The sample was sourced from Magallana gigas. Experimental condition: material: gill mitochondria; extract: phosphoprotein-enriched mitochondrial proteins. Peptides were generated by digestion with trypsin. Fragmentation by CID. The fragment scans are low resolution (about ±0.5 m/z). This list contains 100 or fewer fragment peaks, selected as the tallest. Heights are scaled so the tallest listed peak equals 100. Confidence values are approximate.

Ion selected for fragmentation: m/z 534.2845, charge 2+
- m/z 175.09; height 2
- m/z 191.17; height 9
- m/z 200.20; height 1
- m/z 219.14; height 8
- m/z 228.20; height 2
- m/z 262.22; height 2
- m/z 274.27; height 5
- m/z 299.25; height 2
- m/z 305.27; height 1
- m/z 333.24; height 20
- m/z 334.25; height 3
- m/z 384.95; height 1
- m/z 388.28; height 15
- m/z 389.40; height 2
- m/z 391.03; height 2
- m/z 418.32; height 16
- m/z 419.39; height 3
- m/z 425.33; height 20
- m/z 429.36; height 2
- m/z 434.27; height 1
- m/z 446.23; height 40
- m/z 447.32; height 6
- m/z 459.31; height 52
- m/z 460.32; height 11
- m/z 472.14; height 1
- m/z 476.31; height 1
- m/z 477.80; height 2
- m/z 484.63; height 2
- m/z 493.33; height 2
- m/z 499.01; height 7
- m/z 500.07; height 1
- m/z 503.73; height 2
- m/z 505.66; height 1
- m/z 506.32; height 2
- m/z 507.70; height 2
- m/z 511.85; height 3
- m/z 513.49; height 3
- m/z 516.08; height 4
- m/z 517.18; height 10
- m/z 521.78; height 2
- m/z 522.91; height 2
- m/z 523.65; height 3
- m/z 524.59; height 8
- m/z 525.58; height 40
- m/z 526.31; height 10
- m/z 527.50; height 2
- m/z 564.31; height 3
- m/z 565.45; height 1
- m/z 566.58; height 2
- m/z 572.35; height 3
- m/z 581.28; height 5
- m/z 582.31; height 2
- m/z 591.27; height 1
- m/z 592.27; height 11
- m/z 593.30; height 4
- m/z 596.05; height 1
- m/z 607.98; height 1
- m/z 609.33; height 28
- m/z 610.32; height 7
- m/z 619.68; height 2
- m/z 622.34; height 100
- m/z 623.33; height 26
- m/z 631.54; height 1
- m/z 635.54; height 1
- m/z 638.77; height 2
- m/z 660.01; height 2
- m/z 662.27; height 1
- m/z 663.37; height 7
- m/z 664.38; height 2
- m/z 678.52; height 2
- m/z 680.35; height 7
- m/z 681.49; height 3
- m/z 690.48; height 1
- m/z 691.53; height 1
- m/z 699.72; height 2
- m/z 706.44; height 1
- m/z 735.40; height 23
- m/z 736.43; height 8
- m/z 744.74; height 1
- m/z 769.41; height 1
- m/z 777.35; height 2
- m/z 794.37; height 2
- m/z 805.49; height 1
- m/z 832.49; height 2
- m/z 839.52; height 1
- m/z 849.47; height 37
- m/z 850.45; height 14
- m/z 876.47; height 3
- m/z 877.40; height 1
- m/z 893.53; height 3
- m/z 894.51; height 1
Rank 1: AFNLYANVR
Reliability: 99%
Other candidates: none close
PTMs: none | Theoretical neutral mass: 1066.5560 Da | Error: -1.4 ppm | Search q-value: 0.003 | Order taken from the database: A1-F2
Explained peaks:
175.09 → y1 +R
274.27 → y2 +V
388.28 → y3 +N
459.31 → y4 +A
622.34 → y5 +Y
735.40 → y6 +L
849.47 → y7 +N
425.33 → y7²⁺
219.14 → b2 +AF
333.24 → b3 +N
446.23 → b4 +L
609.33 → b5 +Y
680.35 → b6 +A
893.53 → b8 +NV
832.49 → y7-NH3
592.27 → b5-NH3
663.37 → b6-NH3
777.35 → b7-NH3
876.47 → b8-NH3
191.17 → a2
581.28 → a5
525.58 → p-H2O²⁺
389.40 → y3 M+1
447.32 → b4 M+1
460.32 → y4 M+1
593.30 → b5-NH3 M+1
610.32 → b5 M+1
623.33 → y5 M+1
664.38 → b6-NH3 M+1
681.49 → b6 M+1
736.43 → y6 M+1
850.45 → y7 M+1
877.40 → b8-NH3 M+1
894.51 → b8 M+1